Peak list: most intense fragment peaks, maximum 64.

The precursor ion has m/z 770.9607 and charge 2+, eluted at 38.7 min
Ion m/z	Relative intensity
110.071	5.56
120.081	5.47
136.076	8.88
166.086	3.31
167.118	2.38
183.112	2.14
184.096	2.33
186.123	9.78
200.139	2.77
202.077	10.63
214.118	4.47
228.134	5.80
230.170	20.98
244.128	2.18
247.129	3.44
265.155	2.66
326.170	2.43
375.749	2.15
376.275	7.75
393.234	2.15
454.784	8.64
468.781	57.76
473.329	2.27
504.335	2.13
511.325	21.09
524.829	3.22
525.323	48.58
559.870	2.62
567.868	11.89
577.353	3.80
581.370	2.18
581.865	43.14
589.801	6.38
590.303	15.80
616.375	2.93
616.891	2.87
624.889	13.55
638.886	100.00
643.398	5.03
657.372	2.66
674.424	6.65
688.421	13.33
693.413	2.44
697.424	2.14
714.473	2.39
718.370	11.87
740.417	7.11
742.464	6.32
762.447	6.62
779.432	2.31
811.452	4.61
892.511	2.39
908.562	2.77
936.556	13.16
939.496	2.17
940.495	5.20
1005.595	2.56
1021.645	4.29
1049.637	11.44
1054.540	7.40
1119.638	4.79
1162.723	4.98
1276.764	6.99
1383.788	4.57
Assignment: [TMT6plex]-YK[TMT6plex]GEIINVF (firm, 99%)
Molecular formula: C68[13C]8H119N13[15N]2O18
Calculated mass: 1539.9067 Da
Mass error: +0.1 ppm
Annotated peaks: y1 = 166.086, y2 = 265.155, b1 = 393.234, b4 = 936.556, b4^2 = 468.781, b5 = 1049.637, b5^2 = 525.323, b6 = 1162.723, b6^2 = 581.865, b7 = 1276.764, b7^2 = 638.886, b8^2 = 688.421, a4 = 908.562, a5 = 1021.645, precursor-NH3^2 = 762.447, internal NV-CO = 186.123, internal IN-CO = 200.139, internal NV = 214.118, internal IN = 228.134, imm F = 120.081, imm Y = 136.076, intact tag = 230.170

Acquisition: The sample was obtained from Chryseobacterium sp. P567. A doxycycline-degrading bacterium, Chryseobacterium sp. WX1, was studied to understand the molecular basis of doxycycline degradation. Cells were grown in triplicate in degradation medium with or without doxycycline (50 mg/L) for 24 h, and proteomes were compared by TMT-labelled quantitative proteomics, with the pooled TMT sample fractionated into 14 runs. The protein sample was treated with trypsin for digestion. Instrument: Orbitrap Exploris 480; fragmentation: HCD.